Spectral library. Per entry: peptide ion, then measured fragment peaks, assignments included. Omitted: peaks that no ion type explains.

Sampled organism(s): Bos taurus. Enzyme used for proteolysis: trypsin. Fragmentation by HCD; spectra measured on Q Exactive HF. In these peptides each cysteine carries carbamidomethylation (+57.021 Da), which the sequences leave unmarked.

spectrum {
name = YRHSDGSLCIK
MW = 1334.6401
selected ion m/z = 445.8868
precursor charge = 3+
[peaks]
[145.060,10%] = internal GS
[147.113,100%] = y1
[173.127,17%] = internal SL-CO
[183.111,11%] = internal SL-H2O
[201.122,10%] = internal SL
[229.119,16%] = b3^2
[246.125,15%] = internal LC-CO
[260.197,49%] = y2
[272.633,9%] = b4^2
[274.121,11%] = internal LC
[303.144,30%] = b2-NH3
[320.169,30%] = b2
[321.141,10%] = b5-H2O^2
[330.148,30%] = b5^2
[358.655,11%] = b6^2
[393.167,16%] = b7-H2O^2
[402.173,17%] = b7^2
[420.229,40%] = y3
[439.217,10%] = b3-H2O
[439.881,13%] = precursor-H2O^3
[440.208,13%] = y8^2
[457.231,40%] = b3
[458.717,10%] = b8^2
[533.313,28%] = y4
[620.346,18%] = y5
[659.287,13%] = b5
[677.368,46%] = y6
[775.373,11%] = y7-NH3
[785.335,18%] = b7-H2O
[792.378,16%] = y7
[803.344,18%] = b7
[916.419,19%] = b8
}
Confidence in the match: secure, 99%

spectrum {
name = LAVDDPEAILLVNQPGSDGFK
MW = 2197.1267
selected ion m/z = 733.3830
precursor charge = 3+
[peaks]
[147.113,14%] = y1
[157.134,28%] = a2
[185.128,29%] = b2
[199.181,10%] = internal IL-CO
[227.175,19%] = internal IL
[351.204,13%] = y3
[514.251,12%] = b5
[707.334,100%] = y7
[811.384,23%] = b8
[818.361,17%] = y8-NH3
[924.467,32%] = b9
[949.439,43%] = y9
[1037.557,27%] = b10
[1048.501,25%] = y10
}
Confidence in the match: secure, 99%

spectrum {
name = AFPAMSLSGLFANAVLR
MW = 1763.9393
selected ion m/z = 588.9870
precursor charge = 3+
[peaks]
[141.102,15%] = internal PA-CO
[169.098,35%] = internal PA
[175.119,27%] = y1
[191.118,100%] = a2
[219.114,24%] = b2
[288.203,22%] = y2
[387.272,34%] = y3
[458.307,38%] = y4
[572.349,88%] = y5
[587.268,16%] = b6-H2O
[643.384,80%] = y6
[790.454,76%] = y7
[960.547,15%] = y9
[1047.592,20%] = y10
}
Confidence in the match: secure, 99%

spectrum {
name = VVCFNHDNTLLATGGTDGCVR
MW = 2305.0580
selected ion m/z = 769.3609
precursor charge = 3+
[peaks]
[158.092,15%] = y1-NH3
[171.149,28%] = a2
[175.119,35%] = y1
[199.145,14%] = b2
[488.227,18%] = b4-H2O
[491.239,57%] = y4
[606.266,25%] = y5
[707.312,21%] = y6
[764.331,53%] = y7
[821.357,100%] = y8
[922.410,63%] = y9
[975.428,25%] = y10-H2O
[993.449,59%] = y10
[1069.450,17%] = b9-H2O
[1087.456,30%] = b9
[1106.524,20%] = y11
[1200.544,28%] = b10
[1313.623,19%] = b11
}
Confidence in the match: secure, 99%